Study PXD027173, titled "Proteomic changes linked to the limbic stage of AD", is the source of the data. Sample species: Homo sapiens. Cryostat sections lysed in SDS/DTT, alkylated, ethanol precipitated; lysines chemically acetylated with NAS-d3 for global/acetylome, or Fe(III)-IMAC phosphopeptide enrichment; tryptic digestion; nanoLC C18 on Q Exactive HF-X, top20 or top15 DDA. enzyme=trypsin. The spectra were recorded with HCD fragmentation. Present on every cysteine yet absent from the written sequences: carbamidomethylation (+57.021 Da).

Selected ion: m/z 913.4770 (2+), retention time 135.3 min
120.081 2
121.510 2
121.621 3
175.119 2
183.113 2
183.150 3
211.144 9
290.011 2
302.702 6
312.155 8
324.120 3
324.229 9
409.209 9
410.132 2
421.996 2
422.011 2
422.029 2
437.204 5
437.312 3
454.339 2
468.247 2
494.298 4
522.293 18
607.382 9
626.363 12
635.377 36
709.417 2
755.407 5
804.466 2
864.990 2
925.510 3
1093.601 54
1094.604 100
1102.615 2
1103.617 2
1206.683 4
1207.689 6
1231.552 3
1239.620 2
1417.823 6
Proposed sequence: LS[Phospho]EPLLPAGLEPGSPLR (0.99)
Calculated mass: 1824.9387 Da
Mass error: +0.4 ppm
Share of listed intensity explained: 54%
Protein: Isoform 3 of Protein tweety homolog 1 (TTYH1, Q9H313-3)
Organism: Homo sapiens
Neutral mass: 1824.939 Da
Fragment assignments:
120.081 2 unassigned
121.510 2 unassigned
121.621 3 unassigned
175.119 2 y1
183.113 2 b2-H3PO4
183.150 3 int. PL-CO
211.144 9 int. PL
290.011 2 unassigned
302.702 6 unassigned
312.155 8 b3-H3PO4
324.120 3 unassigned
324.229 9 int. PLL
409.209 9 b4-H3PO4
410.132 2 b3
421.996 2 unassigned
422.011 2 unassigned
422.029 2 unassigned
437.204 5 unassigned
437.312 3 unassigned
454.339 2 unassigned
468.247 2 int. PAGLE
494.298 4 unassigned
522.293 18 b5-H3PO4
607.382 9 unassigned
626.363 12 y6
635.377 36 b6-H3PO4
709.417 2 unassigned
755.407 5 y7
804.466 2 unassigned
864.990 2 unassigned
925.510 3 y9
1093.601 54 y11
1094.604 100 unassigned
1102.615 2 b11-H3PO4
1103.617 2 b11-H3PO4 13C
1206.683 4 y12
1207.689 6 y12 13C
1231.552 3 unassigned
1239.620 2 unassigned
1417.823 6 unassigned